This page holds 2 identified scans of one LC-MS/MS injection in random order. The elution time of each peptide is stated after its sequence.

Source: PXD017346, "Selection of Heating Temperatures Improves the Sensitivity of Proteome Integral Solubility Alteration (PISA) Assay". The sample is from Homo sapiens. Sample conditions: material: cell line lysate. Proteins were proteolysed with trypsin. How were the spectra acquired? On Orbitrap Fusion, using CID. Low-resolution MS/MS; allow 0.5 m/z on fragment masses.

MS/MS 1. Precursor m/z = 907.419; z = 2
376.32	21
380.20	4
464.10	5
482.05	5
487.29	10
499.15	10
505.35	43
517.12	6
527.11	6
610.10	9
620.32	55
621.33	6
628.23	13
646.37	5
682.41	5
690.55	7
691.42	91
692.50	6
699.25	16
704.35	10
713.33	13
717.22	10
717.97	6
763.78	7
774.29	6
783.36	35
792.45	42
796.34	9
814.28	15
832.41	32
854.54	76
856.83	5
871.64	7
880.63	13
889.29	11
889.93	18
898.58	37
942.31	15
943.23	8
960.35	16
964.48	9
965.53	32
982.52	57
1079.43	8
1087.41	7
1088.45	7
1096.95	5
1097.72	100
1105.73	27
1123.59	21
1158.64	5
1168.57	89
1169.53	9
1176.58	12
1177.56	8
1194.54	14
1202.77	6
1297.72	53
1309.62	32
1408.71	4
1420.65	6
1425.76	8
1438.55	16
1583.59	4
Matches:
1. TEGTQEADQYADEK[+229.1629] (firm)
Labelled peaks: 376.32 -> y1, 505.35 -> y2, 620.32 -> y3, 691.42 -> y4, 854.54 -> y5, 982.52 -> y6, 1097.72 -> y7, 1168.57 -> y8, 1297.72 -> y9, 1425.76 -> y10, 713.33 -> y10²⁺, 1583.59 -> y12, 792.45 -> y12²⁺, 517.12 -> b5, 646.37 -> b6, 717.22 -> b7, 832.41 -> b8, 960.35 -> b9, 1123.59 -> b10, 1194.54 -> b11, 1309.62 -> b12, 1438.55 -> b13, 487.29 -> y2-H2O, 964.48 -> y6-H2O, 965.53 -> y6-NH3, 1079.43 -> y7-H2O, 1408.71 -> y10-NH3, 704.35 -> y10-H2O²⁺, 499.15 -> b5-H2O, 628.23 -> b6-H2O, 699.25 -> b7-H2O, 814.28 -> b8-H2O, 942.31 -> b9-H2O, 1176.58 -> b11-H2O, 1420.65 -> b13-H2O, 898.58 -> precursor-H2O²⁺, 621.33 -> y3 M+1, 692.50 -> y4 M+1, 943.23 -> b9-H2O M+1, 1169.53 -> y8 M+1
RT (min): 4.9

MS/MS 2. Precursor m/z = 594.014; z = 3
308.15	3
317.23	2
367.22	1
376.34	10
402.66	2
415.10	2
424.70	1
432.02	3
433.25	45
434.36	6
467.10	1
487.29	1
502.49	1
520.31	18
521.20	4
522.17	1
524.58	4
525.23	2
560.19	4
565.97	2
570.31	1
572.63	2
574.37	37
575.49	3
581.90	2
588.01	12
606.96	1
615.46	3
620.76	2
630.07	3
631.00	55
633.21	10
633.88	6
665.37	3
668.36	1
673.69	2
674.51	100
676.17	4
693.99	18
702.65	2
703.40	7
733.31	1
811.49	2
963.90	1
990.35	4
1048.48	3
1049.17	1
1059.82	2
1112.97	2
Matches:
1. [+229.1629]-VLQYAEDVLSGK[+229.1629] (firm)
Labelled peaks: 376.34 -> y1, 433.25 -> y2, 520.31 -> y3, 633.21 -> y4, 317.23 -> y4²⁺, 1048.48 -> b7, 574.37 -> b8²⁺, 631.00 -> b9²⁺, 674.51 -> b10²⁺, 615.46 -> y4-H2O, 665.37 -> b10-H2O²⁺, 693.99 -> b11-H2O²⁺, 588.01 -> precursor-H2O³⁺, 434.36 -> y2 M+1, 521.20 -> y3 M+1
RT (min): 56.0